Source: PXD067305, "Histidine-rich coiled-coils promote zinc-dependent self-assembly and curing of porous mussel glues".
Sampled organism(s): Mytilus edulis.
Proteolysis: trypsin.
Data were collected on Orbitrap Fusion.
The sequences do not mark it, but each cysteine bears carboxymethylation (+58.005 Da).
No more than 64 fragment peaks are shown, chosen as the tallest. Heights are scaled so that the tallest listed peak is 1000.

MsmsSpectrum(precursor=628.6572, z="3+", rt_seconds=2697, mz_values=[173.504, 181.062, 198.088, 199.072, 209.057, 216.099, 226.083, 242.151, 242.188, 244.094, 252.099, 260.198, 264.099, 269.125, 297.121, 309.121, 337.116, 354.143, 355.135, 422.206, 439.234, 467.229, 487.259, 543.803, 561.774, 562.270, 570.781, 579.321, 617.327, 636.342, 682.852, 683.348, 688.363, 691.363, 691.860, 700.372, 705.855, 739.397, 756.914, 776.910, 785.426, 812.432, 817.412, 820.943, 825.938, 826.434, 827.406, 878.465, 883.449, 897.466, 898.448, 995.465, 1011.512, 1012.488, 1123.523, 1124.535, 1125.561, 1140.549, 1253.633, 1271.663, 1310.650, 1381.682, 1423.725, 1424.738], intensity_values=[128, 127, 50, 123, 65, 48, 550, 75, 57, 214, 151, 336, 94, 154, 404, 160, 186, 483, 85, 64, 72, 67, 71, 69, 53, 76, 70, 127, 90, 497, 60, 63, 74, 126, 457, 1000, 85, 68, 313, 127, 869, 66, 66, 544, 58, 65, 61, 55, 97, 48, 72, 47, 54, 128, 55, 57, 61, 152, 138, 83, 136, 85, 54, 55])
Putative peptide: ENAGLQNALREANNELK
How sure: 0.99
Elemental formula: C77H130N26O29; Theoretical neutral mass: 1882.9497 Da; Share of listed intensity explained: 67%; Bonds covered: 13 of 16; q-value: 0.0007; Protein match: Paramyosin (MEDL_24660, A0A8S3RM96); Species: Mytilus edulis; Order not fixed by the main ion series: E1-N2, N14-E15, L16-K17
Peak labels: 260.198 [y2 +LK], 617.327 [y5 +NNE], 688.363 [y6 +A], 817.412 [y7 +E], 487.259 [y8++ +R], 543.803 [y9++ +L], 579.321 [y10++ +A], 636.342 [y11++ +N], 700.372 [y12++ +Q], 756.914 [y13++ +L], 785.426 [y14++ +G], 820.943 [y15++ +A], 244.094 [b2 +EN], 1381.682 [b13], 242.188 [y2-H2O], 691.363 [y12-H2O++], 691.860 [y12-NH3++], 776.910 [y14-NH3++], 812.432 [y15-NH3++], 226.083 [b2-H2O], 297.121 [b3-H2O], 354.143 [b4-H2O], 467.229 [b5-H2O], 216.099 [a2], 242.151 [LQ internal]